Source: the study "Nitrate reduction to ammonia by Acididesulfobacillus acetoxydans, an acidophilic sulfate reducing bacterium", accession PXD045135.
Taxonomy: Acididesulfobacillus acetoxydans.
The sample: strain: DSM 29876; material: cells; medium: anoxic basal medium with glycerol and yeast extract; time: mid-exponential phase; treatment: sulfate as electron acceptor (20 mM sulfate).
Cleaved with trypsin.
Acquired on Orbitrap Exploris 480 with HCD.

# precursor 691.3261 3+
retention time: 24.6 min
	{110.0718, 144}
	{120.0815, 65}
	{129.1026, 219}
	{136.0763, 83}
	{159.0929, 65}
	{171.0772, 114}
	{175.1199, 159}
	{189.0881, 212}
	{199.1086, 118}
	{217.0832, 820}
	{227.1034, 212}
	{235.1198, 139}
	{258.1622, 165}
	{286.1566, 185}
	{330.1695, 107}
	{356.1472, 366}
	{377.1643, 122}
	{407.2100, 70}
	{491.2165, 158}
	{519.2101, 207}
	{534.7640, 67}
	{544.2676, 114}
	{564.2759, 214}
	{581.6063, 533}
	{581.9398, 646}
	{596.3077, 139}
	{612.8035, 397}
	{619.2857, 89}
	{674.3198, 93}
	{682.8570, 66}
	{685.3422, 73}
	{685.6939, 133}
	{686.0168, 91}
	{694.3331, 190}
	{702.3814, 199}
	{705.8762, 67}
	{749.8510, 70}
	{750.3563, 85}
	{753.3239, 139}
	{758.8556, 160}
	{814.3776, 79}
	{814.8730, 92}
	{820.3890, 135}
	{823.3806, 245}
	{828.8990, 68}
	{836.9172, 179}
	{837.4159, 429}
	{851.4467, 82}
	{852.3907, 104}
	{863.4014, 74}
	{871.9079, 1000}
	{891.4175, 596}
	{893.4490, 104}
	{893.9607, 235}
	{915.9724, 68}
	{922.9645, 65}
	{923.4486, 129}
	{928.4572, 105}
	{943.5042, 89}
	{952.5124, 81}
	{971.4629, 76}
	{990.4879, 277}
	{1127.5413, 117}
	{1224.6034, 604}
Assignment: TDLPEEYPHVAEFHTMR, probability 99%
Molecular formula: C92H134N24O29S
Theoretical neutral mass: 2070.9469 Da
Precursor mass error: +4.6 ppm
Intensity explained: 70%
Bonds covered: 13 of 16
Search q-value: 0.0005
Protein's organism: Acididesulfobacillus acetoxydans
Specificity: one end was not made by the enzyme
Residues whose order the peaks leave open: T1-D2, E12-F13, T15-M16
Labelled peaks:
	{110.0718, 144} (imm H)
	{120.0815, 65} (imm F)
	{129.1026, 219} (?)
	{136.0763, 83} (imm Y)
	{159.0929, 65} (?)
	{171.0772, 114} (?)
	{175.1199, 159} (y1)
	{189.0881, 212} (a2)
	{199.1086, 118} (int PE-28)
	{217.0832, 820} (b2)
	{227.1034, 212} (int PE)
	{235.1198, 139} (int PH)
	{258.1622, 165} (?)
	{286.1566, 185} (?)
	{330.1695, 107} (b3)
	{356.1472, 366} (int PEE)
	{377.1643, 122} (?)
	{407.2100, 70} (y3)
	{491.2165, 158} (?)
	{519.2101, 207} (int PEEY)
	{534.7640, 67} (?)
	{544.2676, 114} (y4)
	{564.2759, 214} (y9^2)
	{581.6063, 533} (y14^3)
	{581.9398, 646} (y14^3 isotope)
	{596.3077, 139} (?)
	{612.8035, 397} (y10^2)
	{619.2857, 89} (?)
	{674.3198, 93} (y5-17)
	{682.8570, 66} (?)
	{685.3422, 73} (?)
	{685.6939, 133} (?)
	{686.0168, 91} (?)
	{694.3331, 190} (y11^2)
	{702.3814, 199} (?)
	{705.8762, 67} (?)
	{749.8510, 70} (y12-18^2)
	{750.3563, 85} (y12-18^2 isotope)
	{753.3239, 139} (int PEEYPH)
	{758.8556, 160} (y12^2)
	{814.3776, 79} (y13-18^2)
	{814.8730, 92} (y13-17^2)
	{820.3890, 135} (y6)
	{823.3806, 245} (y13^2)
	{828.8990, 68} (?)
	{836.9172, 179} (?)
	{837.4159, 429} (?)
	{851.4467, 82} (?)
	{852.3907, 104} (?)
	{863.4014, 74} (y14-17^2)
	{871.9079, 1000} (y14^2)
	{891.4175, 596} (y7)
	{893.4490, 104} (?)
	{893.9607, 235} (?)
	{915.9724, 68} (?)
	{922.9645, 65} (?)
	{923.4486, 129} (?)
	{928.4572, 105} (y15^2)
	{943.5042, 89} (?)
	{952.5124, 81} (?)
	{971.4629, 76} (?)
	{990.4879, 277} (y8)
	{1127.5413, 117} (y9)
	{1224.6034, 604} (y10)